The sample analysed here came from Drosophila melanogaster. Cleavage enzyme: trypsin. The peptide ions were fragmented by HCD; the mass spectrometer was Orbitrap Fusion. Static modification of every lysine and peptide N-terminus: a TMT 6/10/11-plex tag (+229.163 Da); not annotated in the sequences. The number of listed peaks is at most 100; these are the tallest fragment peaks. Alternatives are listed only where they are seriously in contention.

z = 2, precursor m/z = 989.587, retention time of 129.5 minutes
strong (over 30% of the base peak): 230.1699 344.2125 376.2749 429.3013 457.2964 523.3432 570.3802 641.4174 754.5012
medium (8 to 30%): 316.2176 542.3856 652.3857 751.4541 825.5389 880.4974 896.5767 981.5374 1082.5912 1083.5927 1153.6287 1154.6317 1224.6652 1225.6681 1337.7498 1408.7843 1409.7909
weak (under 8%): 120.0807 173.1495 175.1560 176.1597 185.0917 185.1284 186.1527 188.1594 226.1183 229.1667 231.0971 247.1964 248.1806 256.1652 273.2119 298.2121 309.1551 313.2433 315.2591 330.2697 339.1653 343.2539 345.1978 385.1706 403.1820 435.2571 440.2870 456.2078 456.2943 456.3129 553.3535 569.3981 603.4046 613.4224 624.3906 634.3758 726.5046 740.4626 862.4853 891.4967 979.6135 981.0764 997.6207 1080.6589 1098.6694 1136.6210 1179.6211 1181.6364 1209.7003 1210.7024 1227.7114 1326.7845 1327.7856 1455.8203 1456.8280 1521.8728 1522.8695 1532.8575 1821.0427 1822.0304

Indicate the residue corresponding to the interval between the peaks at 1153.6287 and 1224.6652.
The residue mass of alanine (A) is 71.0371, which matches the gap of 71.0365.

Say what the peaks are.
641.42,b4
570.38,b3
457.30,b2
344.21,b1
230.17,whole tag
754.50,b5
523.34,y2
376.27,y1
429.30,a2
825.54,b6
652.39,y3
1225.67,y9 iso1
1224.67,y9
751.45,y4
316.22,a1
896.58,b7
542.39,a3
1154.63,y8 iso1
1153.63,y8
1083.59,y7 iso1
1082.59,y7
1409.79,y11 iso1
1337.75,y10
1408.78,y11
880.50,y5
981.54,y6
726.50,a5
997.62,b8
613.42,a4
634.38,y3-H2O
1227.71,b10
981.08,precursor-NH3^2+
1522.87,y12 iso1
120.08,immonium F
1080.66,b9-H2O
1210.70,b10-H2O iso1
1209.70,b10-H2O
1521.87,y12
553.35,b3-NH3
231.10,internal TE
1456.83,b12 iso1
1455.82,b12
862.49,y5-H2O
403.18,internal ATTE
1326.78,b11
624.39,b4-NH3
256.17,internal AIA
298.21,internal LLA
979.61,b8-H2O
1098.67,b9
185.13,internal LA

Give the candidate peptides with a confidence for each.
NLLAIAATTEVEFK (confidence 0.99)

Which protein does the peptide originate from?
Large ribosomal subunit protein uL10 (RpLP0, P19889), residues 247 to 260.

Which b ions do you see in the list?
b1, b2, b3, b4, b5, b6, b7, b8, b9, b10, b11 and b12.

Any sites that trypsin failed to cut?
No site was missed.